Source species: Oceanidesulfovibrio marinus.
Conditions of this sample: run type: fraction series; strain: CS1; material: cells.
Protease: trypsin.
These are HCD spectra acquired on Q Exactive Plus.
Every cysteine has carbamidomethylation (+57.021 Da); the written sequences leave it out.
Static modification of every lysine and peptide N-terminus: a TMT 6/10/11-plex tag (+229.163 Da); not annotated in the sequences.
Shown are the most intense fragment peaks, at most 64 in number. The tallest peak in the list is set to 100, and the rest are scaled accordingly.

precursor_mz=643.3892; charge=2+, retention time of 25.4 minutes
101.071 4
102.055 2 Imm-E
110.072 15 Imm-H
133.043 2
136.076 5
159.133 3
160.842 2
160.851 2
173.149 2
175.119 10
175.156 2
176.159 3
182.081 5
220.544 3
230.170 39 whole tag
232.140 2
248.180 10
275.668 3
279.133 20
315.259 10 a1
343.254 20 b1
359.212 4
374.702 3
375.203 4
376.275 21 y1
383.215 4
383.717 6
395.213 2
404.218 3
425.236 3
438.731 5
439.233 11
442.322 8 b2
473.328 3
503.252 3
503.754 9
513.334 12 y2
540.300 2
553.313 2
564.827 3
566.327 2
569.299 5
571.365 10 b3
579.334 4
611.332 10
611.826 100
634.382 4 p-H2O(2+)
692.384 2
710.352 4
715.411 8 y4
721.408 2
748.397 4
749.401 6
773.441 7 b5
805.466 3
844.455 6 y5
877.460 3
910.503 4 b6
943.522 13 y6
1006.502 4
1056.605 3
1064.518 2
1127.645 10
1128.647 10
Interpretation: IVEAMHK
ID confidence: probable
Mods: only the fixed ones | Elemental formula: C52[13C]8H102N12[15N]2O14S | Matched intensity: 36% | Backbone bonds with an ion: 5 of 6 | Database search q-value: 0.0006 | Organism: Oceanidesulfovibrio marinus | Precursor neutral mass: 1284.764 Da | Residues whose order the peaks leave open: A4-M5